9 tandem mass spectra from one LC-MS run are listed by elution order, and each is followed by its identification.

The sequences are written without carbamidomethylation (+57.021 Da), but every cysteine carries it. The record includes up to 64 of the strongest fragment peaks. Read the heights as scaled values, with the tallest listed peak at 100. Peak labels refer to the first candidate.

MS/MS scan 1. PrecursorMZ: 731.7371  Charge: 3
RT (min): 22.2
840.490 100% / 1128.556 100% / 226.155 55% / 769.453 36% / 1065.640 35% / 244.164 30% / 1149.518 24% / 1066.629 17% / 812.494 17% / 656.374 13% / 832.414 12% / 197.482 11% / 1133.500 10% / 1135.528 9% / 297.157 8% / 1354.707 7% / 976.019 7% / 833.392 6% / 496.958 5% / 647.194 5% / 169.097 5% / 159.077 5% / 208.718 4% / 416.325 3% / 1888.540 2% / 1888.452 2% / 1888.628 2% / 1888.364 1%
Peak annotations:
y2+ +PK 244.16
y8+ 832.41
y11+ +PAQ 1128.56
b6+ 656.37
b7+ +I 769.45
b8+ +A 840.49
b10+ +PK 1065.64
y2-H2O+ 226.16
a8+ 812.49
internal AP 169.10
internal PAQ 297.16
Best hit: RLSGELIAPKPAQTQSSGQPK
Chance of being right: 90%
Monoisotopic mass: 2192.1913 Da; Cleavages seen: 6 of 20

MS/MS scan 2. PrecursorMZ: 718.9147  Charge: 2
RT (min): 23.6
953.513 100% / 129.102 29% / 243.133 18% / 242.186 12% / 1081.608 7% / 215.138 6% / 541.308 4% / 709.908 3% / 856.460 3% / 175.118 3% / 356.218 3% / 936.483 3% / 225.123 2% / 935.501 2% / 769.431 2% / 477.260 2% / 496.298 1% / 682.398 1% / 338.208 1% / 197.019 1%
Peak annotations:
y1+ +R 175.12
y4+ +ALH 496.30
y6+ +SV 682.40
y7+ +S 769.43
y8+ +S 856.46
y9+ +P 953.51
y9++ 477.26
y10+ +K 1081.61
y10++ 541.31
b2+ +EL 243.13
b3+ +L 356.22
y9-H2O+ 935.50
y9-NH3+ 936.48
b2-H2O+ 225.12
b3-H2O+ 338.21
a2+ 215.14
parent-H2O++ 709.91
internal LK 242.19
Best hit: ELLKPSSSVALHR
Chance of being right: 99%
Monoisotopic mass: 1435.8147 Da; Cleavages seen: 8 of 12

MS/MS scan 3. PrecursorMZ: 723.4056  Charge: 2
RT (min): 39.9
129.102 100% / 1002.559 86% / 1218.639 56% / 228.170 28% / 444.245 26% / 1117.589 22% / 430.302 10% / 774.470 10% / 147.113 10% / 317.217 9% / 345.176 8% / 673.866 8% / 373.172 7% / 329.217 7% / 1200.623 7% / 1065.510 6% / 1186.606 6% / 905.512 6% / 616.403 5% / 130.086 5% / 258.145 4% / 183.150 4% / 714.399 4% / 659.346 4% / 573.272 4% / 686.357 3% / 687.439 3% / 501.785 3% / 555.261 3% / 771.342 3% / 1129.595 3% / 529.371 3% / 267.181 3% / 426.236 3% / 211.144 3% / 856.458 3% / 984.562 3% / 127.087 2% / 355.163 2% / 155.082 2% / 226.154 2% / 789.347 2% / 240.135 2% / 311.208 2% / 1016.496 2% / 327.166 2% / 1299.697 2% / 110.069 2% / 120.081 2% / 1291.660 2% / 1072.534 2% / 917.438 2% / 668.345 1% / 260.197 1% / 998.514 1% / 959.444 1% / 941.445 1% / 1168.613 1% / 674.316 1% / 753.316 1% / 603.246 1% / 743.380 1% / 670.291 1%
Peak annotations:
y1+ +K 147.11
y2+ +I 260.20
y3+ +G 317.22
y4+ +I 430.30
y5+ +V 529.37
y6+ +S 616.40
y7+ +A 687.44
y8+ +S 774.47
y9+ +M 905.51
y10+ +P 1002.56
y10++ 501.79
y11+ +D 1117.59
y12+ +T 1218.64
y13++ +K 673.87
b2+ +VK 228.17
b3+ +T 329.22
b4+ +D 444.25
b9+ 917.44
b10+ +V 1016.50
b11+ +I 1129.60
b12+ +G 1186.61
b13+ +I 1299.70
y1-H2O+ 129.10
y1-NH3+ 130.09
y10-H2O+ 984.56
y12-H2O+ 1200.62
b2-NH3+ 211.14
b3-H2O+ 311.21
b4-H2O+ 426.24
b12-H2O+ 1168.61
parent-H2O++ 714.40
internal ASV-H2O 240.14
internal ASV 258.15
internal KTD-H2O 327.17
internal KTD 345.18
internal PMSASV 573.27
Best hit: VKTDPMSASVIGIK
Chance of being right: 99%
Monoisotopic mass: 1444.7960 Da; Cleavages seen: 13 of 13

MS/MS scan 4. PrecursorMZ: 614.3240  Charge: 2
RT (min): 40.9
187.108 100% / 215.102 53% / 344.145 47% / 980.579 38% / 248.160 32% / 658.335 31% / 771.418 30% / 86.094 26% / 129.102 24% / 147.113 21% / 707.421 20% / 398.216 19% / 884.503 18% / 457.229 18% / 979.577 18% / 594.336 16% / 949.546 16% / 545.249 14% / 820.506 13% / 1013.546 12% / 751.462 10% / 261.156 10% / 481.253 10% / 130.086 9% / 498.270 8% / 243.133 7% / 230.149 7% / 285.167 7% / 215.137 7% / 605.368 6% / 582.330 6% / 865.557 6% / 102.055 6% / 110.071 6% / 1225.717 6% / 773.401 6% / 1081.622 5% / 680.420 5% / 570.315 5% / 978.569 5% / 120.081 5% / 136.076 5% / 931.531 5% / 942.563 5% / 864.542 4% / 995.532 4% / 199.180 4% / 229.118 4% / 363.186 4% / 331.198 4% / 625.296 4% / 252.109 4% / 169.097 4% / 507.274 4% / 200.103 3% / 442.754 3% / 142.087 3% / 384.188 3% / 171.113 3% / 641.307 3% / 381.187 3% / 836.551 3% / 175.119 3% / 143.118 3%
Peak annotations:
y1+ +K 147.11
y2+ +N 261.16
y3+ +H 398.22
y4+ +M[Oxidation] 545.25
y5+ +L 658.34
y6+ +L 771.42
y7+ +L 884.50
y7++ 442.75
y8+ +E 1013.55
y8++ 507.27
b2+ +DV 215.10
b3+ +E 344.15
b4+ +L 457.23
b5+ +L 570.32
y1-H2O+ 129.10
y1-NH3+ 130.09
y3-NH3+ 381.19
y4-CH4SO+ 481.25
y5-CH4SO+ 594.34
y5-NH3+ 641.31
y6-CH4SO+ 707.42
y7-CH4SO+ 820.51
y8-CH4SO+ 949.55
y8-H2O+ 995.53
y8-H2O++ 498.27
a2+ 187.11
internal VE 229.12
internal EL 243.13
internal HN 252.11
immonium L/I 86.09
immonium E 102.06
immonium H 110.07
Best hit: DVELLLM[Oxidation]HNK
Chance of being right: 99%
Monoisotopic mass: 1226.6329 Da; Cleavages seen: 8 of 9

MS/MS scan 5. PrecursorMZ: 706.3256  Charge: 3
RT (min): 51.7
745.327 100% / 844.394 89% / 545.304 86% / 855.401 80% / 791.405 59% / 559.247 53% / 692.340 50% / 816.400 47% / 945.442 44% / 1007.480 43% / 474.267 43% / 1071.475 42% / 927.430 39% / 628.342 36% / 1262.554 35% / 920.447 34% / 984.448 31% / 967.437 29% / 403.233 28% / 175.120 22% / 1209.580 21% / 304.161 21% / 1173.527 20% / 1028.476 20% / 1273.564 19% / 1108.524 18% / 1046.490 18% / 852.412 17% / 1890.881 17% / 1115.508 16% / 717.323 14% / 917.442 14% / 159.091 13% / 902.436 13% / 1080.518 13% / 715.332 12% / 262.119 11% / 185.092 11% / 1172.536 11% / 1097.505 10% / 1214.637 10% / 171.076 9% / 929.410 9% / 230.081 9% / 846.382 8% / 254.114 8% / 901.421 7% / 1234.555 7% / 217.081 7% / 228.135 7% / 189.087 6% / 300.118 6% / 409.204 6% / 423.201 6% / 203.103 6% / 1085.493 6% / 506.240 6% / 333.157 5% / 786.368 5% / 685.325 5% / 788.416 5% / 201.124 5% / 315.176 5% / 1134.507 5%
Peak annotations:
y1+ +R 175.12
y2+ +E 304.16
y3+ +V 403.23
y4+ +A 474.27
y5+ +A 545.30
y6+ +M[Oxidation] 692.34
y7+ +Y 855.40
y8+ +E 984.45
y9+ +S 1071.48
y10+ +T 1172.54
y11+ +T 1273.56
b3+ +TGR 315.18
b5+ +ED 559.25
b6+ +W 745.33
b7+ +V 844.39
b8+ +T 945.44
b9+ +T 1046.49
b11+ +SE 1262.55
y6-CH4SO+ 628.34
y7-CH4SO+ 791.41
y8-CH4SO+ 920.45
y9-CH4SO+ 1007.48
y10-CH4SO+ 1108.52
y11-CH4SO+ 1209.58
b8-H2O+ 927.43
b9-H2O+ 1028.48
b10-H2O+ 1115.51
a7+ 816.40
a8+ 917.44
internal TS-H2O 171.08
internal TT-H2O 185.09
internal TS 189.09
internal VT 201.12
internal TT 203.10
internal SE 217.08
immonium W 159.09
Best hit: TGREDWVTTSEYM[Oxidation]AAVER
Chance of being right: 99%
Monoisotopic mass: 2115.9531 Da; Cleavages seen: 14 of 17
Likely co-fragmented peptide: FGGALDGAAEEFTK (2+), giving b3+ 262.12, b4+ 333.16, y8+ 852.41, y9+ 967.44, y10+ 1080.52

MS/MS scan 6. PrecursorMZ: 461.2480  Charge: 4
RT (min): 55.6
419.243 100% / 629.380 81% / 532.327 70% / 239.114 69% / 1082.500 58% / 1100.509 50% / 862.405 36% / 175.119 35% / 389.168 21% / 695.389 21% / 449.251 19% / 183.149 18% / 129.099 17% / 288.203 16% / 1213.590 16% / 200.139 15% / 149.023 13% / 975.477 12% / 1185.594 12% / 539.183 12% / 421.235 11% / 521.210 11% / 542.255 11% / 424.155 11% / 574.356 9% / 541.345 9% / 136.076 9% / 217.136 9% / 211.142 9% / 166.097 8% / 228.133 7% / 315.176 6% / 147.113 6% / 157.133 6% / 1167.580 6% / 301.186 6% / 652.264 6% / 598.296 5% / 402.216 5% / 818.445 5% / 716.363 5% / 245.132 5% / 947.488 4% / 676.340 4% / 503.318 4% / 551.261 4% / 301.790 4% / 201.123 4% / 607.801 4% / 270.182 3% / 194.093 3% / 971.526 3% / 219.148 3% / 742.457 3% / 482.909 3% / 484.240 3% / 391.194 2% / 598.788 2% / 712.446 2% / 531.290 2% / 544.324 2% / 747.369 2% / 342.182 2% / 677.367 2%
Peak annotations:
y1+ +R 175.12
y2+ +L 288.20
y3+ +M 419.24
y4+ +I 532.33
y5+ +P 629.38
y6+ +L 742.46
y8+ +ND 971.53
b2+ +HT 239.11
b4+ +PL 449.25
b6+ +ID 677.37
b10+ 1100.51
b11+ +L 1213.59
y3-NH3+ 402.22
b5-H2O+ 544.32
b9-H2O++ 484.24
b10-H2O+ 1082.50
b11-H2O++ 598.30
b11-NH3++ 598.79
a11+ 1185.59
internal PL-CO 183.15
internal PL 211.14
internal IM-CO 217.14
internal IM 245.13
internal PIM 342.18
internal DGHN 424.16
Best hit: HTPLIDGHNDLPIMLR
Chance of being right: 99%
Monoisotopic mass: 1840.9618 Da; Cleavages seen: 10 of 15

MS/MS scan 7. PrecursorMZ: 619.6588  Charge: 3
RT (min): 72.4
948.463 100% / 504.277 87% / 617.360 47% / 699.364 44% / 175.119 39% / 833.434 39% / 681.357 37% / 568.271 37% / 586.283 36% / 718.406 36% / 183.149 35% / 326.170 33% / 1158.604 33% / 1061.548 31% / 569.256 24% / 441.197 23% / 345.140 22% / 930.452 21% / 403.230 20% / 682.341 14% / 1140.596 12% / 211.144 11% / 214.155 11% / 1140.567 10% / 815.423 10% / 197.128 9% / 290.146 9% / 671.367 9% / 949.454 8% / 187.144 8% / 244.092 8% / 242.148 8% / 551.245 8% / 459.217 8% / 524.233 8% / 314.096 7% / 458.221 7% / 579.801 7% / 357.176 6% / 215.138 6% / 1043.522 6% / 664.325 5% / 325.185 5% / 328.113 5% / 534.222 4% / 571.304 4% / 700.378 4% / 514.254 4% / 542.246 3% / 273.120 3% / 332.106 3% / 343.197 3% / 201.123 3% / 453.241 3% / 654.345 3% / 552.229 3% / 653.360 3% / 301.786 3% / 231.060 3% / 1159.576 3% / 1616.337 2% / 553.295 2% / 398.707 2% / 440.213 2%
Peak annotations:
y1+ +R 175.12
y2+ +D 290.15
y3+ +L 403.23
y4+ +T 504.28
y5+ +L 617.36
y6+ +T 718.41
y7+ +D 833.43
y8+ +D 948.46
y9+ +I 1061.55
y10+ +P 1158.60
y10++ 579.80
b2+ +QL 242.15
b3+ +T 343.20
b5+ +QD 586.28
b6+ +L 699.36
y2-NH3+ 273.12
y7-H2O+ 815.42
y8-H2O+ 930.45
y9-H2O+ 1043.52
y10-H2O+ 1140.60
b3-H2O+ 325.19
b3-NH3+ 326.17
b4-H2O+ 453.24
b5-H2O+ 568.27
b5-NH3+ 569.26
b6-H2O+ 681.36
b6-NH3+ 682.34
a2+ 214.16
a6+ 671.37
internal LP-CO 183.15
internal LT-CO 187.14
internal LT-H2O 197.13
internal LP 211.14
internal LT 215.14
internal DD 231.06
internal QD 244.09
internal DDT-H2O 314.10
internal DDT 332.11
internal TQD 345.14
internal QDL 357.18
internal PIDD 441.20
internal LTQD 458.22
internal PIDDT 542.25
Best hit: QLTQDLPIDDTLTLDR
Chance of being right: 85%
Next best: QLTDQLPIDDTLTLDR, probability 15%
These differ by one swap of neighbours.
Monoisotopic mass: 1855.9527 Da; Cleavages seen: 13 of 15

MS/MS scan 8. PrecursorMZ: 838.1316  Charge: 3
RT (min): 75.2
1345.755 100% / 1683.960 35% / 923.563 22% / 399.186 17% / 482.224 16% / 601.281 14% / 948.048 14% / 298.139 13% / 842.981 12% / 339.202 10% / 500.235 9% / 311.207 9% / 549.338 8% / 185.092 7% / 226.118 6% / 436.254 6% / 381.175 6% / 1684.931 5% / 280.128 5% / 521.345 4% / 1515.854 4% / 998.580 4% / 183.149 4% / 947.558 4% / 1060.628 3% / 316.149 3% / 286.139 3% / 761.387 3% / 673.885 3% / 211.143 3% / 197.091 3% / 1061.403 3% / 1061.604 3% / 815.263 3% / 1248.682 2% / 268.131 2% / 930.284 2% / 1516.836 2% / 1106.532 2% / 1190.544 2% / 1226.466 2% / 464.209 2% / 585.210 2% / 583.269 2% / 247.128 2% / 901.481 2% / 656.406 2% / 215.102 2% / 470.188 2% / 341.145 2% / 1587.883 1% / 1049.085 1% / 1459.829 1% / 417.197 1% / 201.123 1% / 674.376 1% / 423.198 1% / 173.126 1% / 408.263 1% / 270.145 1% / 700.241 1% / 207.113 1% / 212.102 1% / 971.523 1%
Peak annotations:
y6+ 656.41
y9+ +PAV 923.56
y10+ +H 1060.63
y13+ +PST 1345.76
y15+ +GI 1515.85
y17+ +PA 1683.96
y19++ +PL 947.56
b2+ +[Acetyl]-AT 215.10
b3+ +T 316.15
b4+ +T 417.20
b2-H2O+ 197.09
b3-H2O+ 298.14
b4-H2O+ 399.19
b5-H2O+ 500.24
b6-H2O+ 601.28
internal PL-CO 183.15
internal PS 185.09
internal PL 211.14
internal PAG 226.12
internal TAP 270.15
internal PST 286.14
internal LPAG 339.20
internal PSTH 423.20
internal PLPAG 436.25
internal PLPAGI 549.34
Best hit: [Acetyl]-ATTTTTPLPAGIPSTHPAVVITAPR
Chance of being right: 90%
Monoisotopic mass: 2511.3697 Da; Cleavages seen: 10 of 24

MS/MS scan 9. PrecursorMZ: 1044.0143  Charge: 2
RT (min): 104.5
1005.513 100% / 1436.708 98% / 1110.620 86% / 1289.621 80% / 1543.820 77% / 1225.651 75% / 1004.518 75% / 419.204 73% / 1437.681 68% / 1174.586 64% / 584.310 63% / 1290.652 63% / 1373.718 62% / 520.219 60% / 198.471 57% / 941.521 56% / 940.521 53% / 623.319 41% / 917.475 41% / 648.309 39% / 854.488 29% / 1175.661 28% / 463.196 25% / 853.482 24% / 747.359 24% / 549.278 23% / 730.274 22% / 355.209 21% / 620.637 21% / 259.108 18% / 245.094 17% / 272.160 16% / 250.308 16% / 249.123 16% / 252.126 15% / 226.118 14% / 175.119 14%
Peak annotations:
y1+ +R 175.12
y3+ +PM[Oxidation] 419.20
y5+ +TQ 648.31
y8+ +GLV 917.48
y9+ +S 1004.52
y12+ +DGI 1289.62
y13+ +F 1436.71
y3-CH4SO+ 355.21
y5-CH4SO+ 584.31
y8-CH4SO+ 853.48
y9-CH4SO+ 940.52
y11-CH4SO+ 1110.62
y12-CH4SO+ 1225.65
b2-H2O+ 259.11
b4-H2O+ 463.20
b5-H2O+ 520.22
a2+ 249.12
y9-CH4SO+ isotope 941.52
Best hit: EFGFGLFDGISGLVTQPM[Oxidation]R
Chance of being right: 90%
Monoisotopic mass: 2086.0194 Da; Cleavages seen: 7 of 18

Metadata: Taxon: Sordaria macrospora. Recorded for this sample: strain: R19027 (wild type); genotype: wild type; genome: PRJNA391581; material: mycelium; time: 7 days; medium: BMM liquid medium; method: trypsin digestion, pH 8. Proteolysis: trypsin.